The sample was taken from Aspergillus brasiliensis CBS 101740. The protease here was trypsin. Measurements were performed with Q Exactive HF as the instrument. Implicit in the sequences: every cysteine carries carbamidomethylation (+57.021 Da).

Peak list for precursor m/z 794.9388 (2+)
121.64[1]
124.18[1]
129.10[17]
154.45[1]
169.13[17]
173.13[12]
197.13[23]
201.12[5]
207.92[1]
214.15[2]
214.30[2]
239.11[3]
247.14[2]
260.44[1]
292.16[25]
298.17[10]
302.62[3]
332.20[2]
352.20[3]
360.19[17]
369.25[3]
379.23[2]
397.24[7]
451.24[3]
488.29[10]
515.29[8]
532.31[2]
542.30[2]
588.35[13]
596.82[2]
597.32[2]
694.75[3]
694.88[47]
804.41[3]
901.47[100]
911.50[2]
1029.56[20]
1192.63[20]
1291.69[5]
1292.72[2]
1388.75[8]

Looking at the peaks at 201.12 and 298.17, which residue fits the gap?
For a gap of 97.05, the match is proline (P), with residue mass 97.05.

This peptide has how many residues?
15 residues in total.

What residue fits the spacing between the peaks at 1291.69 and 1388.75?
Between the peaks lies a gap of 97.06, matching proline (P), for which the residue mass is 97.05.

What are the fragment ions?
588.35 = y6 | 804.41 = y8 +TD | 901.47 = y9 +P | 451.24 = y9²⁺ | 1029.56 = y10 +K | 515.29 = y10²⁺ | 1192.63 = y11 +Y | 596.82 = y11²⁺ | 1291.69 = y12 +V | 1388.75 = y13 +P | 694.88 = y13²⁺ | 201.12 = b2 +SL | 298.17 = b3 +P | 397.24 = b4 +V | 379.23 = b4-H2O | 542.30 = b5-H2O | 173.13 = a2 | 369.25 = a4 | 169.13 = internal PV-CO | 197.13 = internal PV | 292.16 = internal YK | 360.19 = internal PVY | 488.29 = internal PVYK | 597.32 = y11²⁺+i

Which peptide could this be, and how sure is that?
SLPVYKPTDAAVATR (secure)

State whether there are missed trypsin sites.
No missed cleavages.

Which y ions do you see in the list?
y6, y8, y9, y10, y11, y12 and y13.

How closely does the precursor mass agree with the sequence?
The mass error is +0.6 ppm, as the calculated m/z is 794.9383.